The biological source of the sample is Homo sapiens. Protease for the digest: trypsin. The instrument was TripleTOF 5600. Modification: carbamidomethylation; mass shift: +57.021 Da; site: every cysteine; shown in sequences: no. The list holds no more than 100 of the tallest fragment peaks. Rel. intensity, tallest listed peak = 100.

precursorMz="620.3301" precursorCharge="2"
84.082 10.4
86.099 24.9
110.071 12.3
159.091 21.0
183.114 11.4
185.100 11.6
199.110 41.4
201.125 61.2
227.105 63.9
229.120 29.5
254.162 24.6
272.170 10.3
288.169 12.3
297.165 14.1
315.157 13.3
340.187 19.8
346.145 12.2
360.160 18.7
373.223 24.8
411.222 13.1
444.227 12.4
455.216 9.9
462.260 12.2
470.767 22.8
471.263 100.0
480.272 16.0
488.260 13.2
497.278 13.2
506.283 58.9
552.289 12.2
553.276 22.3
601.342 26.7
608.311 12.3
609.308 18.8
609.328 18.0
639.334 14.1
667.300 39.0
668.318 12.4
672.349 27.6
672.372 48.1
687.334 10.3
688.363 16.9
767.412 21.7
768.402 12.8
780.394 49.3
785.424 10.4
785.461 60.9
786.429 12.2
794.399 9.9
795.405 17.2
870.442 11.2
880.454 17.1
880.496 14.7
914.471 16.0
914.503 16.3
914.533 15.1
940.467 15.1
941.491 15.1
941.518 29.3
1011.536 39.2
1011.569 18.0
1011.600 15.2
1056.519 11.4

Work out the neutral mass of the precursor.
The expression (m/z − 1.00728) × 2 evaluates to 1238.646 Da.

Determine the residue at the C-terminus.
R, arginine.

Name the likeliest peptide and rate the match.
DLPELALDTPR [99%]

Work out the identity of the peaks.
  201.13 a2
  785.46 y7
  506.28 y9 2+
  672.37 y6
  1011.54 y9
  229.12 b2
  601.34 y5
  86.10 Imm-L/I
  373.22 y3
  254.16 y2-H2O
  340.19 int LPE
  914.50 y8
  639.33 b6
  497.28 y9-H2O 2+
  272.17 y2
  455.22 b4